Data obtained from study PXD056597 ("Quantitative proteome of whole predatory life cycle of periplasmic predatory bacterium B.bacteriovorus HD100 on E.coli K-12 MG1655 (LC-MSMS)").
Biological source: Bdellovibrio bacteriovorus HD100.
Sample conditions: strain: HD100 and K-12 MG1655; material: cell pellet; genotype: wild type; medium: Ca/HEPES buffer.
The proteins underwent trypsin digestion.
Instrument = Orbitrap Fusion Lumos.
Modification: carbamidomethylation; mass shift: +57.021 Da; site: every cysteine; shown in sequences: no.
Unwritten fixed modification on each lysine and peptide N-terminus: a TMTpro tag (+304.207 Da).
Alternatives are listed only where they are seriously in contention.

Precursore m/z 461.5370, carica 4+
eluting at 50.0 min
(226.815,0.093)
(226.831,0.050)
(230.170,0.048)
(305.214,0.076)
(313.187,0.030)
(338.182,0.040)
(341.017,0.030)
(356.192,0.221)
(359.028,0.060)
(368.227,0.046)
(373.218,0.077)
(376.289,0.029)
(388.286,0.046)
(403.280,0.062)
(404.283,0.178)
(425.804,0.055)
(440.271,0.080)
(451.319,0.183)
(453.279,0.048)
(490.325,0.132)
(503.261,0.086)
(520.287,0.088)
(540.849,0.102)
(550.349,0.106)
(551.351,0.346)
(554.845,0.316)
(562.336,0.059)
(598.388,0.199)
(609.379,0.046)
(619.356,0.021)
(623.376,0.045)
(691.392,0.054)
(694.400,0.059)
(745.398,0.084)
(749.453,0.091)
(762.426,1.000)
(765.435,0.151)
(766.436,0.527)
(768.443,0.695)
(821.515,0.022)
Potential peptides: {"LKEEHFK": "firm"}
Theoretical neutral mass: 1842.1185 Da; Intensity explained: 19%; Backbone bonds with an ion: 5 of 6; Source protein: Pseudouridylate synthase (rsuA2, Q6MLP0); Position in protein: 106-112; Organism: Bdellovibrio bacteriovorus; Neutral mass: 1842.119 Da; Order not shown by the fragments: L1-K2
Identified fragments: 451.319 y1, 598.388 y2, 368.227 y3²⁺, 425.804 b2²⁺, 490.325 b3²⁺, 554.845 b4²⁺, 623.376 b5²⁺, 305.214 tag ion